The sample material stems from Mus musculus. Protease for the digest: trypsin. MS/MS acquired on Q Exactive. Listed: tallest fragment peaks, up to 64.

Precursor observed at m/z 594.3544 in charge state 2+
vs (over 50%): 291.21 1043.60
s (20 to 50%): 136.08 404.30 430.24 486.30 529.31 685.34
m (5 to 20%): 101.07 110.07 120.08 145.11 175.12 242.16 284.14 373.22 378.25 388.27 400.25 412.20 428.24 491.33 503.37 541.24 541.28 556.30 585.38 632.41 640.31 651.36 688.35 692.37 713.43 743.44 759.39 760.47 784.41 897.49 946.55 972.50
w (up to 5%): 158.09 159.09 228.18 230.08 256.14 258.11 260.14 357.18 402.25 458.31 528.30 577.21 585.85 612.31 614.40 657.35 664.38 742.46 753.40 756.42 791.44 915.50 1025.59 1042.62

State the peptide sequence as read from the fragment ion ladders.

Since the precursor at m/z 594.3544 has charge 2+, its neutral mass is 1186.694 Da.

y series, read from the C-terminus, beginning at water plus a proton (19.018):
y1 291.21: +272.19 = K(+144.10)
y2 404.30: +113.09 = L/I
y3 503.37: +99.07 = V
y4 632.41: +129.04 = E
y5 760.47: +128.06 = Q
y6 946.55: +186.08 = W
From the final y ion to the whole peptide (MH+): 241.15 = P with the terminal +144.10

b series, N-terminal residue first, counted from a proton (1.007):
b1 242.16: +241.15 = P with the terminal +144.10
b2 428.24: +186.08 = W
b3 556.30: +128.06 = Q
b4 685.34: +129.04 = E
b5 784.41: +99.07 = V
b6 897.49: +113.08 = L/I
MH+ minus water minus the last b ion: 272.20 = K(+144.10)

This spectrum was matched to [iTRAQ4plex]-PWQEVLK[iTRAQ4plex], which has a computed mass of 1186.695 Da. The masses do not tell L from I, so that choice is not read from the ladders.

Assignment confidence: 99%
Peaks accounted for: 291.21 (y1) | 404.30 (y2) | 685.34 (b4) | 784.41 (b5) | 503.37 (y3) | 145.11 (cleaved tag) | 632.41 (y4) | 760.47 (y5) | 946.55 (y6) | 897.49 (b6) | 556.30 (b3) | 428.24 (b2) | 743.44 (y5-NH3) | 242.16 (b1) | 101.07 (imm Q) | 400.25 (a2) | 159.09 (imm W) | 585.85 (p-NH3++) | 742.46 (y5-H2O) | 528.30 (a3) | 657.35 (a4) | 614.40 (y4-H2O) | 357.18 (int(QEV)) | 756.42 (a5)